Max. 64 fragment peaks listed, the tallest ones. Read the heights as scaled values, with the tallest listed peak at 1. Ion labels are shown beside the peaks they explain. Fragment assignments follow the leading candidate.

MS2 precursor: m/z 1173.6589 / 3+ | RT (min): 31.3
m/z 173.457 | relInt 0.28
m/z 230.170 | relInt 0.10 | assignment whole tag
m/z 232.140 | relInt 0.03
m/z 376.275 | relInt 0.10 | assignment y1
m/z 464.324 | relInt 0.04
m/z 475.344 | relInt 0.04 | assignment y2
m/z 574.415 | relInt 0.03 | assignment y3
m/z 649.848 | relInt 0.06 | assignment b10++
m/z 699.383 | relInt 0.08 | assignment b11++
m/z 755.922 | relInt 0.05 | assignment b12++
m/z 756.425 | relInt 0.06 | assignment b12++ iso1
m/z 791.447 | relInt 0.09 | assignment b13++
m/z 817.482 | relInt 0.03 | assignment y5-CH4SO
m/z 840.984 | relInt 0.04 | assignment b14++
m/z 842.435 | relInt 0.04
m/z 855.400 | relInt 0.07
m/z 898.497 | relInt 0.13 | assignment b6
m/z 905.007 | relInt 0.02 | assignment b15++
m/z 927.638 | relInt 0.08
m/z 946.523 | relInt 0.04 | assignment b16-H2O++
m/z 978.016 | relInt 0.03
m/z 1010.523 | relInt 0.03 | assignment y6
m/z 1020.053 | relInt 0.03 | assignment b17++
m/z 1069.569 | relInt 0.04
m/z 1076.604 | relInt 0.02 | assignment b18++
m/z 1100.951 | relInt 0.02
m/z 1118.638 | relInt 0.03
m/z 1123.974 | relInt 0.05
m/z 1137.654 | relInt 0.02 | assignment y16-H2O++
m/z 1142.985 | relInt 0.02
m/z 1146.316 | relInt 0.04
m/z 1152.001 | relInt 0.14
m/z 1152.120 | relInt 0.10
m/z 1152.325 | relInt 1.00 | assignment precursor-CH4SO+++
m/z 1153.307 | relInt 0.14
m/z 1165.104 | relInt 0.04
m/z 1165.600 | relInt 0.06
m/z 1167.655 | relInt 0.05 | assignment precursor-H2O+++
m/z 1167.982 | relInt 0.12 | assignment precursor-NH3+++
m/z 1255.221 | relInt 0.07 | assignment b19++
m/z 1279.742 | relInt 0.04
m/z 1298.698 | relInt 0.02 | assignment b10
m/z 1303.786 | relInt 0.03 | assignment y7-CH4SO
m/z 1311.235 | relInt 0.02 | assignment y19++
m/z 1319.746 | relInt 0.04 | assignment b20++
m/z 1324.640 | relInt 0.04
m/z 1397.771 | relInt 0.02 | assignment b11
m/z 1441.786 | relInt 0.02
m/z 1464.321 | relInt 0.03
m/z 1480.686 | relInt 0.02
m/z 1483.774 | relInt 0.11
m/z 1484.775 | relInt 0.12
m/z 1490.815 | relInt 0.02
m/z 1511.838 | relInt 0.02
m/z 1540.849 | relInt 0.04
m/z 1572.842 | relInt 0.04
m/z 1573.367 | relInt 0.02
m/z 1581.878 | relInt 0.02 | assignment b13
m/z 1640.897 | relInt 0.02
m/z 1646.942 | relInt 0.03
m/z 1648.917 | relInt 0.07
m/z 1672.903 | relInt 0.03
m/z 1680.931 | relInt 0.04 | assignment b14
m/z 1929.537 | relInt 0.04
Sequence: (+229.16)-SVRPNDEVTAVLAVQTELK(+229.16)EC(+57.02)M(+15.99)VVK(+229.16), probability 0.99
Molecular formula: C144[13C]12H267N36[15N]3O47S2
Explained intensity: 55%
Bonds covered: 14 of 24
Taxon: Homo sapiens

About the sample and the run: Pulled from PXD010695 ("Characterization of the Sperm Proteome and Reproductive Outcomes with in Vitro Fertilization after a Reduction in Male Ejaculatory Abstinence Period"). The biological material was derived from Homo sapiens. Conditions of this sample: material: sperm from semen; clinical group: normal. Digestion of the proteins employed trypsin. Peptides were fragmented with HCD and the spectra were recorded on Orbitrap Fusion.